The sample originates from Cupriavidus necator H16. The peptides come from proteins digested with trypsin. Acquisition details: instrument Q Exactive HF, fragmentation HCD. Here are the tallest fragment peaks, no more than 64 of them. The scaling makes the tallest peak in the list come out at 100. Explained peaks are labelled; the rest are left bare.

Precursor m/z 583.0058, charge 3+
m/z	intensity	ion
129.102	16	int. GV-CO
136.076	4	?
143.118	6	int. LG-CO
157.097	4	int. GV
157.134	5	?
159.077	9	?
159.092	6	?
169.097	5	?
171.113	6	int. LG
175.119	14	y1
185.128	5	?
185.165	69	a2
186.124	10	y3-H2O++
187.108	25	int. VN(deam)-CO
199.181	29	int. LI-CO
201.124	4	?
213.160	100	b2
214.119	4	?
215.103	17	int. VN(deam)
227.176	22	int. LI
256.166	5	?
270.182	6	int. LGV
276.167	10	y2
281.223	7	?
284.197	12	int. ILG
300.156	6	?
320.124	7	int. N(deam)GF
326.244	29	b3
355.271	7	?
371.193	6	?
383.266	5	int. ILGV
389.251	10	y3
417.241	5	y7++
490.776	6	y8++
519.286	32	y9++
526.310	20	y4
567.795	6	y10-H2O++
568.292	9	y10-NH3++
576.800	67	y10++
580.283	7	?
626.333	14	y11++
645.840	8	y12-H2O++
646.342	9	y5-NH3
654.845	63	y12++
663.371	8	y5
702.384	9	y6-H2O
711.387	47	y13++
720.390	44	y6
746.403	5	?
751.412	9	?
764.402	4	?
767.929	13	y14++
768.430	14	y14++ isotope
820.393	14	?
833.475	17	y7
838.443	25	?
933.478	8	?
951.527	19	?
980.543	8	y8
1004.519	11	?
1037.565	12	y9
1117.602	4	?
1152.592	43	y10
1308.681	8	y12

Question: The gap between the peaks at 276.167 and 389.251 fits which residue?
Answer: They sit 113.084 apart, and that matches leucine or isoleucine (L/I) (residue mass 113.084).

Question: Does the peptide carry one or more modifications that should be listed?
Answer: Yes (deamidation on N7).

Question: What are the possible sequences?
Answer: VLILGVN(deam)GFIGHHLTR, probability 99%

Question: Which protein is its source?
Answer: Bifunctional UDP-4-keto-pentose/UDP-xylose synthase (H16_A1425, Q0KBR1), residues 6 to 21 (other genes whose proteins hold it: 1).

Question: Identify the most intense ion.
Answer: That peak, m/z 213.160, is b2: the first 2 residues (VL), charge 1+.

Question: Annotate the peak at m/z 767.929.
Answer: m/z 767.929 is due to y14++, that is, the last 14 residues (ILGVNGFIGHHLTR), charge 2+.